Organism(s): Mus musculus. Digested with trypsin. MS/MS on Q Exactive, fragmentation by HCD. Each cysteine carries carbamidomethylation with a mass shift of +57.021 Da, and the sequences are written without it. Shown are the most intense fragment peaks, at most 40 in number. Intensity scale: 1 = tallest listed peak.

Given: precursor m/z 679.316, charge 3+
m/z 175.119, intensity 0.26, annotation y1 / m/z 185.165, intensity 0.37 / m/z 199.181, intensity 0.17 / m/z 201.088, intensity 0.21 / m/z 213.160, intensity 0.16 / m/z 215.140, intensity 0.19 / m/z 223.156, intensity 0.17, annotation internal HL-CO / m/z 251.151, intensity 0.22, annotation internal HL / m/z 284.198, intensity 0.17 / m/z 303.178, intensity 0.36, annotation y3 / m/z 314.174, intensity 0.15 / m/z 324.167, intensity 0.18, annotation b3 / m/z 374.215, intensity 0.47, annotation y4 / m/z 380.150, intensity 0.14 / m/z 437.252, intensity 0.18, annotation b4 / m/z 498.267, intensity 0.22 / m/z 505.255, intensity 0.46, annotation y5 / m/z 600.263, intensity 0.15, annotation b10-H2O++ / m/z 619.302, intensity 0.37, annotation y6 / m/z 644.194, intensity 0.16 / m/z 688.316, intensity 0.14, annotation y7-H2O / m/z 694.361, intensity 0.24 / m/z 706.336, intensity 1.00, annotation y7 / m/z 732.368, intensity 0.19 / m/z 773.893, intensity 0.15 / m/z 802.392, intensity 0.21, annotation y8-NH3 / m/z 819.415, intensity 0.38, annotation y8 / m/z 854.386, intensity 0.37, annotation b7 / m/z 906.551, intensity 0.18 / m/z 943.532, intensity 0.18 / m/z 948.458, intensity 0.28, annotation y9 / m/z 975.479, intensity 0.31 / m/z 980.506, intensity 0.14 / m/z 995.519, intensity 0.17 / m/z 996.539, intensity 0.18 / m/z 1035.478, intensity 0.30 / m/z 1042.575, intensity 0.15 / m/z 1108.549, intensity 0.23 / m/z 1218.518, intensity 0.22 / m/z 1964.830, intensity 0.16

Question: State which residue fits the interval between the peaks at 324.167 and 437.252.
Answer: A residue mass of 113.084, that of leucine or isoleucine (L/I), matches the observed gap of 113.085.

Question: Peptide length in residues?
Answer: 18 amino acid residues.

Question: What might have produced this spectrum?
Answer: VSHLEQCFSELSNMAAGR [secure]

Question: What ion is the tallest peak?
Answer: The ion at m/z 706.336 is y7, corresponding to the last 7 residues (SNMAAGR), charge 1+.

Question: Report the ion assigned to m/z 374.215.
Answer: The peak at m/z 374.215 is y4: the last 4 residues (AAGR), charge 1+.

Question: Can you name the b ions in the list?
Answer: b3, b4 and b7.